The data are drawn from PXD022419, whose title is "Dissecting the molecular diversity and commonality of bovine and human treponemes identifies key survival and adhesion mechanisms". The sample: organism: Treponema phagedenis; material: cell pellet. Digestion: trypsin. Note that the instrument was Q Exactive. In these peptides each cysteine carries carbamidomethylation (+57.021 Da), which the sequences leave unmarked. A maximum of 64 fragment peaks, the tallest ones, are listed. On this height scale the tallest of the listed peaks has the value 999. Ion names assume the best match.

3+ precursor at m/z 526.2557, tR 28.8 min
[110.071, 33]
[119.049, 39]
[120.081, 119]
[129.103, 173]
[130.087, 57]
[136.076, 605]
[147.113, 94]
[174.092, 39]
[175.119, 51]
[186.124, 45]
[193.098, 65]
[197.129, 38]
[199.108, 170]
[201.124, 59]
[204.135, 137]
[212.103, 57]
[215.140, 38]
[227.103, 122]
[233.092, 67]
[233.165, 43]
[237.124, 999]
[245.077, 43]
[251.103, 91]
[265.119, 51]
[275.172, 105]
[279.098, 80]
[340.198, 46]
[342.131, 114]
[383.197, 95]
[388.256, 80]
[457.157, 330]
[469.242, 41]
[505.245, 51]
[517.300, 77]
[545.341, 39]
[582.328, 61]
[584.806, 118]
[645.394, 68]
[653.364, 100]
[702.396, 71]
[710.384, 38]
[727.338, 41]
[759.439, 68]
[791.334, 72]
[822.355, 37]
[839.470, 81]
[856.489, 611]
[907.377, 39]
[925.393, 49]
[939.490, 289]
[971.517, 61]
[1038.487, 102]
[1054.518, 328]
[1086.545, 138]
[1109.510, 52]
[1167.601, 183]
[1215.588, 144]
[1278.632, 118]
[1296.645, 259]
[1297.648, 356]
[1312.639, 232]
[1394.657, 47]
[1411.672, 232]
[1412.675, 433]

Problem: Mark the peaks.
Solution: 129.103 is y1-H2O+ | 130.087 is y1-NH3+ | 136.076 is imm Y | 147.113 is y1+ | 186.124 is y2-H2O+ | 199.108 is int PE-CO | 204.135 is y2+ | 212.103 is int PN | 227.103 is int PE | 237.124 is a2+ | 245.077 is int ED | 265.119 is b2+ | 275.172 is y3+ | 340.198 is int PNK | 342.131 is int PED | 388.256 is y4+ | 457.157 is int PEDD | 469.242 is int PNKE | 517.300 is y5+ | 582.328 is int PNKEL | 645.394 is y6+ | 653.364 is int PNKELA | 759.439 is y7+ | 839.470 is y8-NH3+ | 856.489 is y8+ | 971.517 is y9+ | 1086.545 is y10+ | 1215.588 is y11+ | 1312.639 is y12+

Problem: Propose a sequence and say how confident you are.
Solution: TYPEDDPNKELAGK
Estimated probability: 99%